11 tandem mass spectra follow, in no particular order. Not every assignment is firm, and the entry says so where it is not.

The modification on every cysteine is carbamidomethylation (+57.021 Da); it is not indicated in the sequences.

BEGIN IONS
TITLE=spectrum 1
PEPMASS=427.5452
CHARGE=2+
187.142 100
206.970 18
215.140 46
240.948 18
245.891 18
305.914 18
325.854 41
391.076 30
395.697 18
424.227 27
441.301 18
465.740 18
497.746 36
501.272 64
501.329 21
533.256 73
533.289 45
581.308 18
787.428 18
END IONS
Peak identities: nothing assigned
Best match: unidentified

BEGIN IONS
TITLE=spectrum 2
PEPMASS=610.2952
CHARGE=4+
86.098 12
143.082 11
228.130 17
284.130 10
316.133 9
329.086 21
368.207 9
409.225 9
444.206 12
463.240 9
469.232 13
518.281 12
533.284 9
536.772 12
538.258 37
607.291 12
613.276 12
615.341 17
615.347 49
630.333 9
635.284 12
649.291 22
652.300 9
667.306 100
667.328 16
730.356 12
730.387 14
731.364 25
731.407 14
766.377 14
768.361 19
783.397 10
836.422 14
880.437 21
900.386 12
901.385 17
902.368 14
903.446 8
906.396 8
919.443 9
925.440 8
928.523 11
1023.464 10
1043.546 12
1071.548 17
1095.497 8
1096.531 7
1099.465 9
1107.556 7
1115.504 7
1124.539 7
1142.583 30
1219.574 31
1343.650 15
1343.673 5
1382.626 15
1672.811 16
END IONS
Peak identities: nothing assigned
Best match: unidentified

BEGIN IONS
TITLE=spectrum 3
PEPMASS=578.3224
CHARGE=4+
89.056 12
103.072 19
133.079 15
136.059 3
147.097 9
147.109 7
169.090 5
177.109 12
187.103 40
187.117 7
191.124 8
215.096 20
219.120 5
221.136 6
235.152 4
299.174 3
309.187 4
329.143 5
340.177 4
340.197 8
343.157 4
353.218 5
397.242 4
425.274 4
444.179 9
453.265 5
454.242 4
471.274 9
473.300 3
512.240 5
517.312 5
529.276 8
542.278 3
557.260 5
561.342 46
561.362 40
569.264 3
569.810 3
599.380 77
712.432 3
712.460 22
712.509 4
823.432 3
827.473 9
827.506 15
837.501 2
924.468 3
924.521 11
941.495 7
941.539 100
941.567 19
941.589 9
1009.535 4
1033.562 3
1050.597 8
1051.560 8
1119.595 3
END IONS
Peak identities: nothing assigned
Best match: none found

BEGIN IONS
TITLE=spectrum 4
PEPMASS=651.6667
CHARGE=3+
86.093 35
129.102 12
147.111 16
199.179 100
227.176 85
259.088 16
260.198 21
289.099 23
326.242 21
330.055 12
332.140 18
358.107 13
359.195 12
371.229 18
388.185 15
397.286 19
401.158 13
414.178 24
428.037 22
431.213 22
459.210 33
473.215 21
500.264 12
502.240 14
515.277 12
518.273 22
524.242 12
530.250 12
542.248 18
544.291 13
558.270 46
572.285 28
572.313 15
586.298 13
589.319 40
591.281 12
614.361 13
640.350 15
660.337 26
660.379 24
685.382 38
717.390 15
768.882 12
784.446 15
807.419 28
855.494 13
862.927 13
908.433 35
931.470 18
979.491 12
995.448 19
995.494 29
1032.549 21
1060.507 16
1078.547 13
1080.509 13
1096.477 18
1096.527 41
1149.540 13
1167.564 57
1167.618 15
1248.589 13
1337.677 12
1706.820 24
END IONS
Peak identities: nothing assigned
Best match: no confident match

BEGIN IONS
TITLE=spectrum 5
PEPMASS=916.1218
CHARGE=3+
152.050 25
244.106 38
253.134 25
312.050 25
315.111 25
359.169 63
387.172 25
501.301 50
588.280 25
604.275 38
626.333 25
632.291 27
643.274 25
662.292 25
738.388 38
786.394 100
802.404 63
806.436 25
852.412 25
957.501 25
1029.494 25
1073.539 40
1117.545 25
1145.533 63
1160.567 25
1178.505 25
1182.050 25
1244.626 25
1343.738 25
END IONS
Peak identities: nothing assigned
Best match: no confident match

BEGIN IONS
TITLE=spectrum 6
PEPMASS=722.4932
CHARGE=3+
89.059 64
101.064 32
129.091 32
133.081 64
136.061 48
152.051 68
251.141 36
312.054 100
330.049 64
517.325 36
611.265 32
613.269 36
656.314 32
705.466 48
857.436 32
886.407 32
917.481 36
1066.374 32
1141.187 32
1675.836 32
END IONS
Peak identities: nothing assigned
Best match: none found

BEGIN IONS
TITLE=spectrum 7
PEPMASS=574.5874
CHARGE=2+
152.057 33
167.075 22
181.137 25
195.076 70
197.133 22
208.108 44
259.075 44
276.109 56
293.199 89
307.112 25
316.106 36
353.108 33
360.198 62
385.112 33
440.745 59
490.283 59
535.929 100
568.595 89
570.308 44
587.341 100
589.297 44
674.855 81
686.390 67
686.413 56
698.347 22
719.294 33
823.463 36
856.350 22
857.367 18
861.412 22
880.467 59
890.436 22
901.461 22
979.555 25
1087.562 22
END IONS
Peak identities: nothing assigned
Best match: unknown

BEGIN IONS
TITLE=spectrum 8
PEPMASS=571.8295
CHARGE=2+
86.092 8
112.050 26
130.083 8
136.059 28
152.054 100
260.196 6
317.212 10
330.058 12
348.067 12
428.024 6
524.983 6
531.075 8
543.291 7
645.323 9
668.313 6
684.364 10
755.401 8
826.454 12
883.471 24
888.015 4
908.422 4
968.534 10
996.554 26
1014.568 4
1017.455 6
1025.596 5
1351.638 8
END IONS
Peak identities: 260.196 y2 +LK; 684.364 b6; 755.401 b7 +A; 826.454 b8 +A; 883.471 b9 +G; 996.554 b10 +L
Best match: VRDALEAAGLK
Confidence in the match: 85%
Other possibilities: none close
Error: -0.9 ppm
Species: Escherichia coli

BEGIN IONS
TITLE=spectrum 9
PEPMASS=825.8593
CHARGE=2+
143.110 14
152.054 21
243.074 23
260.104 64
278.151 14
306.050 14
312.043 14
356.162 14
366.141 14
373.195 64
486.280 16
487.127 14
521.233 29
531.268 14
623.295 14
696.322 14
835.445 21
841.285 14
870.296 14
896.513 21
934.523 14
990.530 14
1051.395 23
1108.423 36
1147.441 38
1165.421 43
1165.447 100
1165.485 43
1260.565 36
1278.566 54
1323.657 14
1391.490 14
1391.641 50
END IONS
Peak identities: 278.151 y2 +MK; 521.233 y5 +GGE; 1051.395 y8 +TWY[+79.9663]; 1108.423 y9 +G; 1165.447 y10 +G; 260.104 b2 +MQ; 373.195 b3 +L; 486.280 b4 +I; 1147.441 y10-H2O; 356.162 b3-NH3; 487.127 Y[+79.9663]GGE internal
Best match: MQLIGGTWY[+79.9663]GGEMK
Confidence in the match: 98%
Other possibilities: none close
Error: +3.5 ppm
Species: Escherichia coli

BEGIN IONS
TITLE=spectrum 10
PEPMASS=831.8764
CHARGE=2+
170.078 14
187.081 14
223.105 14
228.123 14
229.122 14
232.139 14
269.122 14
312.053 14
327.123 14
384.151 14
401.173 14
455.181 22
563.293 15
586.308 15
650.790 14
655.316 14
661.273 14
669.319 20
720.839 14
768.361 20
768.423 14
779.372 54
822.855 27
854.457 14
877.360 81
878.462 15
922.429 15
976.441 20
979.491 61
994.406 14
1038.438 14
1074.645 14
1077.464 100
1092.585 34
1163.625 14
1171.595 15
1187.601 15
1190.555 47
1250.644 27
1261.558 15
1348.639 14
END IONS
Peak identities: 232.139 y2 +GR; 661.273 y5 +T[+79.9663]TF; 877.360 y7 +SE; 1077.464 y9 +TV; 1190.555 y10 +L; 1261.558 y11 +A; 1348.639 y12 +S; 563.293 y5-H3PO4; 779.372 y7-H3PO4; 979.491 y9-H3PO4; 1092.585 y10-H3PO4; 1163.625 y11-H3PO4; 1250.644 y12-H3PO4; 384.151 b4-H2O; 455.181 b5-H2O; 669.319 b7-H2O; 822.855 prec-H2O^2
Best match: DAQSALTVSET[+79.9663]TFGR
Confidence in the match: 65%
Other possibilities: DAQSALTVSETT[+79.9663]FGR (35%)
Localization is not certain.
Species: Escherichia coli

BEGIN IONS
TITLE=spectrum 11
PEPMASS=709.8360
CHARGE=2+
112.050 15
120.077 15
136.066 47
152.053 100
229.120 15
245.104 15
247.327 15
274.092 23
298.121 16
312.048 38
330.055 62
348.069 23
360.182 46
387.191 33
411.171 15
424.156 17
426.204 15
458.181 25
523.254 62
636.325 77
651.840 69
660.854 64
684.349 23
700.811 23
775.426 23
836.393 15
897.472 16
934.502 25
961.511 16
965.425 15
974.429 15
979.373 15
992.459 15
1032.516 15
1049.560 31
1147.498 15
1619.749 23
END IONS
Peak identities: 1147.498 y10; 387.191 b4; 961.511 b9; 360.182 y4-H3PO4; 523.254 y5-H3PO4; 636.325 y6-H3PO4; 934.502 y9-H3PO4; 426.204 b5-H2O; 660.854 prec-H3PO4^2
Best match: LGTDGLQLYSS[+79.9663]GK
Confidence in the match: 55%
Other possibilities: LGTDGLQLYS[+79.9663]SGK (35%)
Localization is not certain.
Species: Escherichia coli

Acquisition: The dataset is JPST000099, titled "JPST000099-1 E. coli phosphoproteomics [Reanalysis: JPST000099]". The sample originates from Escherichia coli. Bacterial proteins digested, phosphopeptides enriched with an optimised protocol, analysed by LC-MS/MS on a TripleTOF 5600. Protein cleavage by trypsin. Instrument for these spectra: TripleTOF 5600.